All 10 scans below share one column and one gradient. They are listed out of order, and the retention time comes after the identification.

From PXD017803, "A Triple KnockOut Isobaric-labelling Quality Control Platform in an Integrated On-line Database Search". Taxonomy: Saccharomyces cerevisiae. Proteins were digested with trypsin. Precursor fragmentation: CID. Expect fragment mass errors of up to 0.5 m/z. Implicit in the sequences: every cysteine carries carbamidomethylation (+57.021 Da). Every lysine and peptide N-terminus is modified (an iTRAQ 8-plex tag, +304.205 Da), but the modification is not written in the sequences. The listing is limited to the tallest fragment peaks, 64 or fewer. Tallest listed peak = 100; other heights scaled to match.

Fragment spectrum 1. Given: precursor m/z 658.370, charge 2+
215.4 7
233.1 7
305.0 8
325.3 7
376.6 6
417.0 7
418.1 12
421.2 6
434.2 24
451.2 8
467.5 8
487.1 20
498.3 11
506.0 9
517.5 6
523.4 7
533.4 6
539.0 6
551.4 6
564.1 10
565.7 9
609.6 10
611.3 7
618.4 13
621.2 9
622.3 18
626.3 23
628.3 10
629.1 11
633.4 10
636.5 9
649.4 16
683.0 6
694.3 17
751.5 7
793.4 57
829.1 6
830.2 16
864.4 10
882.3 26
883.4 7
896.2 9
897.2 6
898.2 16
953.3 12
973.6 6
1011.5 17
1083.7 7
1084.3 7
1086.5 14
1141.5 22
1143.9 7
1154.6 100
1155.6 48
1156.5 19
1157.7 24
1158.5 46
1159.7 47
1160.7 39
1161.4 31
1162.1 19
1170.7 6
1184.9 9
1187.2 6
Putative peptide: EFIVYQGR (confidence 95%)
Fragment ions: 434.2 [b1], 622.3 [y5], 649.4 [parent-H2O 2+], 694.3 [b3], 793.4 [b4], 864.4 [y7-H2O], 882.3 [y7], 883.4 [y7 isotope], 1141.5 [b7]
RT (min): 14.3

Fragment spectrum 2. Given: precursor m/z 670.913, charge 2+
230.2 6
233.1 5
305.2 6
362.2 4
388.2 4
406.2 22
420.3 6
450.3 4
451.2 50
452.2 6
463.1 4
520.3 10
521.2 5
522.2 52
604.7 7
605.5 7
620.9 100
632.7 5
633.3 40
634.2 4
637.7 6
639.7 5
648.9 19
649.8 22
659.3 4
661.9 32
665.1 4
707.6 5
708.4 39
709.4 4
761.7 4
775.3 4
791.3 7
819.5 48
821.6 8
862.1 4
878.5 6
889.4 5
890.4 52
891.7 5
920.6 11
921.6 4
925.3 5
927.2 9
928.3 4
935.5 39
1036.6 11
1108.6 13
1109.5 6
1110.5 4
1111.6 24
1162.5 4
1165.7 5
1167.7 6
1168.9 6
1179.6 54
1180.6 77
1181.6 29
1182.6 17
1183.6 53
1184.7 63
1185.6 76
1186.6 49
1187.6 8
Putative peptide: TGGLWAK (confidence 99%)
Fragment ions: 406.2 [b1], 451.2 [y1], 452.2 [y1 isotope], 463.1 [b2], 520.3 [b3], 522.2 [y2], 633.3 [b4], 634.2 [b4 isotope], 661.9 [parent-H2O 2+], 708.4 [y3], 709.4 [y3 isotope], 819.5 [b5], 821.6 [y4], 878.5 [y5], 890.4 [b6], 935.5 [y6]
RT (min): 15.4

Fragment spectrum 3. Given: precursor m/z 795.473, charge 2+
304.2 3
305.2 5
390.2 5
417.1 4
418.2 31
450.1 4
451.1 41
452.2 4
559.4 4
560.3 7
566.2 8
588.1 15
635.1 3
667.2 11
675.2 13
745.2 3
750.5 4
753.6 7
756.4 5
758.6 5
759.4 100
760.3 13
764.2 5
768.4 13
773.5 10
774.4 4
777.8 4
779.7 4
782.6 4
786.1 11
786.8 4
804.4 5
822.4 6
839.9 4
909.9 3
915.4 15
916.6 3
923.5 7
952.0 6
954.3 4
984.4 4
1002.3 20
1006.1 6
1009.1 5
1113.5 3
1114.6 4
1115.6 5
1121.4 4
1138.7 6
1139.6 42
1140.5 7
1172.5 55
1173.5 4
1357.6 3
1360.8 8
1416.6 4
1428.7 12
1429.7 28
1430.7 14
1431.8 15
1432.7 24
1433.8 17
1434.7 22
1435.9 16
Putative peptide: IGLSFTTDK (confidence 99%)
Fragment ions: 390.2 [a1], 418.2 [b1], 451.1 [y1], 452.2 [y1 isotope], 560.3 [a3], 566.2 [y2], 588.1 [b3], 667.2 [y3], 675.2 [b4], 768.4 [y4], 786.1 [parent-H2O 2+], 804.4 [b5-H2O], 822.4 [b5], 915.4 [y5], 923.5 [b6], 984.4 [y6-H2O], 1002.3 [y6], 1115.6 [y7], 1121.4 [b8-H2O], 1139.6 [b8], 1140.5 [b8 isotope], 1172.5 [y8], 1173.5 [y8 isotope]
RT (min): 26.2

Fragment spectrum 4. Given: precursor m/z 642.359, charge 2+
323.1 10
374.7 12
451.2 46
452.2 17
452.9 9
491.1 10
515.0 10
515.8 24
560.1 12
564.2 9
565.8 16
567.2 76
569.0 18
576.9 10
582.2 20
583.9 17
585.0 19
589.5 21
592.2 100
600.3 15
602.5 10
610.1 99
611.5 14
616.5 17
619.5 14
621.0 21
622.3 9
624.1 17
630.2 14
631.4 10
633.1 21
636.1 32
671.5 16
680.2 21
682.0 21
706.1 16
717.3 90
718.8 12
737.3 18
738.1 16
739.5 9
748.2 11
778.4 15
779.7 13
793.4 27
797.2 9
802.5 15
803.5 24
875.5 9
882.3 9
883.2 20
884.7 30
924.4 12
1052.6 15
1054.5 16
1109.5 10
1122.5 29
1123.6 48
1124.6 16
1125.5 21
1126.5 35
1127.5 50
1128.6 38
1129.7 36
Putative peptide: FDLIMQGR (confidence 99%)
Fragment ions: 491.1 [y4], 567.2 [b2], 633.1 [parent-H2O 2+], 680.2 [b3], 717.3 [y6], 793.4 [b4], 924.4 [b5], 1052.6 [b6], 1109.5 [b7]
RT (min): 26.0

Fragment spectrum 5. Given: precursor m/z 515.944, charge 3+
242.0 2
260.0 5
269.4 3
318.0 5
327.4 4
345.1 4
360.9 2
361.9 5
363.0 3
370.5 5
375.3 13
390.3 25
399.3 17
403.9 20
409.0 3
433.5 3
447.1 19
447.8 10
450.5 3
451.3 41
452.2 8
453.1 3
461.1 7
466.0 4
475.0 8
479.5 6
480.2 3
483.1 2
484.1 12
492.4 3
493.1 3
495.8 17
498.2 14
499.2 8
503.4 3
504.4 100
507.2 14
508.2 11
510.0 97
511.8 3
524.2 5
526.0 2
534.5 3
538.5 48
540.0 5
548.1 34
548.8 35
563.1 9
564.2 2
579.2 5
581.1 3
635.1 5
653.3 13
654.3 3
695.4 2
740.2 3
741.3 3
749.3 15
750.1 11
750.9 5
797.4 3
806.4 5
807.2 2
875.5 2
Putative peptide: GGSGWGSDSK (confidence 99%)
Fragment ions: 375.3 [b5 2+], 390.3 [y5-H2O 2+], 399.3 [y5 2+], 403.9 [b6 2+], 447.1 [b7 2+], 451.3 [y1], 452.2 [y1 isotope], 495.8 [b8-H2O 2+], 504.4 [b8 2+], 510.0 [parent-H2O 3+], 548.1 [b9 2+], 563.1 [b4], 653.3 [y3], 654.3 [y3 isotope], 749.3 [b5], 797.4 [y5], 806.4 [b6], 807.2 [b6 isotope]
RT (min): 5.5

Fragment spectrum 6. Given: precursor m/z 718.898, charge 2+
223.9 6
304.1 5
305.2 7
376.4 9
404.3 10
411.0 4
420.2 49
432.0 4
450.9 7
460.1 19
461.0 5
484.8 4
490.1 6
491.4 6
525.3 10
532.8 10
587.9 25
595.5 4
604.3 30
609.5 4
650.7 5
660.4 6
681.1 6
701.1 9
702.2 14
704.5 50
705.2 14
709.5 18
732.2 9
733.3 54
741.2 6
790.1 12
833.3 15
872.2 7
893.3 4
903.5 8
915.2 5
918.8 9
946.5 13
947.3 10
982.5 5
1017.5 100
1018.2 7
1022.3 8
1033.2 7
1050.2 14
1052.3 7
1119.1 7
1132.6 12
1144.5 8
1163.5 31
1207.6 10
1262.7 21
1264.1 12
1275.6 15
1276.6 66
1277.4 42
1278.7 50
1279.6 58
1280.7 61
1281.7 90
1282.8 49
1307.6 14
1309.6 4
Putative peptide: DAIEWMIVR (confidence 99%)
Fragment ions: 420.2 [b1], 491.4 [b2], 604.3 [b3], 704.5 [y5], 733.3 [b4], 833.3 [y6], 946.5 [y7], 1017.5 [y8], 1163.5 [b7], 1262.7 [b8]
RT (min): 34.6

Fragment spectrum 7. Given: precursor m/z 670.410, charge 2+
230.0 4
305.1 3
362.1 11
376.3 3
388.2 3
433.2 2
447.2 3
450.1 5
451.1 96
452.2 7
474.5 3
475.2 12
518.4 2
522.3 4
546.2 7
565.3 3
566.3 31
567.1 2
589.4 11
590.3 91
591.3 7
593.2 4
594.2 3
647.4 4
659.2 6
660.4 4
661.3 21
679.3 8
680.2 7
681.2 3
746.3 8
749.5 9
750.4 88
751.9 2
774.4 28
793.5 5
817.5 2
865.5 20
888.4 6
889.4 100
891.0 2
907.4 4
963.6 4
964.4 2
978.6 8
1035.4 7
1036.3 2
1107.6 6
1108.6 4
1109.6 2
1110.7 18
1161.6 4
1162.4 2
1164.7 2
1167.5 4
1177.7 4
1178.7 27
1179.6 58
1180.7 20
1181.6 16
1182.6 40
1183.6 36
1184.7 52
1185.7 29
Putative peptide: GLDAIDK (confidence 99%)
Fragment ions: 362.1 [b1], 433.2 [y1-H2O], 447.2 [a2], 451.1 [y1], 452.2 [y1 isotope], 475.2 [b2], 566.3 [y2], 567.1 [y2 isotope], 590.3 [b3], 591.3 [b3 isotope], 661.3 [b4], 679.3 [y3], 746.3 [a5], 750.4 [y4], 774.4 [b5], 865.5 [y5], 889.4 [b6], 978.6 [y6]
RT (min): 13.5

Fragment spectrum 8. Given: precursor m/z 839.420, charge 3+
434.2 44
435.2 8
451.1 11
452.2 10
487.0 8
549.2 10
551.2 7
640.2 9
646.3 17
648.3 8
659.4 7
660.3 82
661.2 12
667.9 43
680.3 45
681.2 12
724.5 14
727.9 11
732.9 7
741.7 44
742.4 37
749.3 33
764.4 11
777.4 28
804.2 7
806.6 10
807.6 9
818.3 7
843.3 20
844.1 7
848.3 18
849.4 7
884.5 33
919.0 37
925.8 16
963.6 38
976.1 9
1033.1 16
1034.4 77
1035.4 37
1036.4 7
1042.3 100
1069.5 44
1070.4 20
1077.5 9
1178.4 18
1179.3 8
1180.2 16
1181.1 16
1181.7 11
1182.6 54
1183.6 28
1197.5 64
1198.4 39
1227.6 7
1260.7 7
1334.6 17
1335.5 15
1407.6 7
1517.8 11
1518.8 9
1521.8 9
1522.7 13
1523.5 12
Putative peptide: FVEYPELHYADVTVDAGMR (confidence 99%)
Fragment ions: 434.2 [y4], 435.2 [y4 isotope], 549.2 [y5], 551.2 [b2], 648.3 [y6], 660.3 [b8 2+], 667.9 [y12 2+], 680.3 [b3], 681.2 [b3 isotope], 724.5 [y13 2+], 732.9 [b9-H2O 2+], 741.7 [b9 2+], 749.3 [y7], 777.4 [b10 2+], 843.3 [b4], 844.1 [b4 isotope], 848.3 [y8], 849.4 [y8 isotope], 884.5 [b12 2+], 919.0 [y16 2+], 963.6 [y9], 1033.1 [y18 2+ or b15-H2O 2+], 1034.4 [y10], 1035.4 [y10 isotope], 1042.3 [b15 2+], 1069.5 [b6], 1070.4 [b6 isotope], 1077.5 [b16 2+], 1182.6 [b7], 1183.6 [b7 isotope], 1197.5 [y11], 1198.4 [y11 isotope], 1334.6 [y12], 1335.5 [y12 isotope]
RT (min): 33.4

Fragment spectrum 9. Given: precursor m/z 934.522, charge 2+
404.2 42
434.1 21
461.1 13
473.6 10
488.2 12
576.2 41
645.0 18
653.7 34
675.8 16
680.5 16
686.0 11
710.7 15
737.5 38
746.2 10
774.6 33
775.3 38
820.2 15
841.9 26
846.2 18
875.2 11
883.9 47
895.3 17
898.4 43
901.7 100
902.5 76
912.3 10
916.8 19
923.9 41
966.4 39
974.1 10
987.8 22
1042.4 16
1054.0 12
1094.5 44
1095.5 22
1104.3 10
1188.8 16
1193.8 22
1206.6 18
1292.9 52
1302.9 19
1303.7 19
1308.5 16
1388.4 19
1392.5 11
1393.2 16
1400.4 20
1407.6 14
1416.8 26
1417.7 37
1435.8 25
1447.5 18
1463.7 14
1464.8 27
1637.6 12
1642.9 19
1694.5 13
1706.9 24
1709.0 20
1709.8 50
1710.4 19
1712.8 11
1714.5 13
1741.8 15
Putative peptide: VGDVVGAGATGNDK (confidence 99%)
Fragment ions: 404.2 [b1], 461.1 [b2], 576.2 [b3], 680.5 [y3], 737.5 [y4], 774.6 [b5], 966.4 [y7], 1094.5 [y9], 1095.5 [y9 isotope], 1188.8 [b11], 1193.8 [y10], 1292.9 [y11], 1302.9 [b12], 1407.6 [y12], 1417.7 [b13], 1464.8 [y13]
RT (min): 12.0

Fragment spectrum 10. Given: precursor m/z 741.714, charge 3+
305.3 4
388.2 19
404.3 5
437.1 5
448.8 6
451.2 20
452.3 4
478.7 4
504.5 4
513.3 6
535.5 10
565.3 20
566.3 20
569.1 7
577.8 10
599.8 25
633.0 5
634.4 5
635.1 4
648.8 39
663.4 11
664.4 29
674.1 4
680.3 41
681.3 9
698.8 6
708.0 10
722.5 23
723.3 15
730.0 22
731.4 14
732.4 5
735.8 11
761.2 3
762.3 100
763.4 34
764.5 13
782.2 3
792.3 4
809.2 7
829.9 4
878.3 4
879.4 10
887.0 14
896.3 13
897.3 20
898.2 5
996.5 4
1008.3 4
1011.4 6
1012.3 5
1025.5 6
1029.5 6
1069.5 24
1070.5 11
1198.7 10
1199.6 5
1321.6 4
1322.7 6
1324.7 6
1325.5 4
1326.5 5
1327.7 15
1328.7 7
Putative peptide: VNDEPPIEESEDNK (confidence 99%)
Fragment ions: 404.3 [b1], 448.8 [y5 2+], 451.2 [y1], 452.3 [y1 isotope], 513.3 [y6 2+], 535.5 [b7 2+], 565.3 [y2], 577.8 [y7 2+], 599.8 [b8 2+], 634.4 [y8 2+], 663.4 [y3-NH3], 664.4 [b9 2+], 680.3 [y3], 681.3 [y3 isotope], 698.8 [b10-H2O 2+], 708.0 [b10 2+], 722.5 [y10-H2O 2+], 731.4 [y10 2+], 735.8 [parent-H2O 3+], 762.3 [b4], 763.4 [b4 isotope], 809.2 [y4], 829.9 [b12 2+], 879.4 [y5-NH3], 887.0 [b13 2+], 896.3 [y5], 1025.5 [y6], 1069.5 [b7], 1070.5 [b7 isotope], 1327.7 [b9], 1328.7 [b9 isotope]
RT (min): 10.8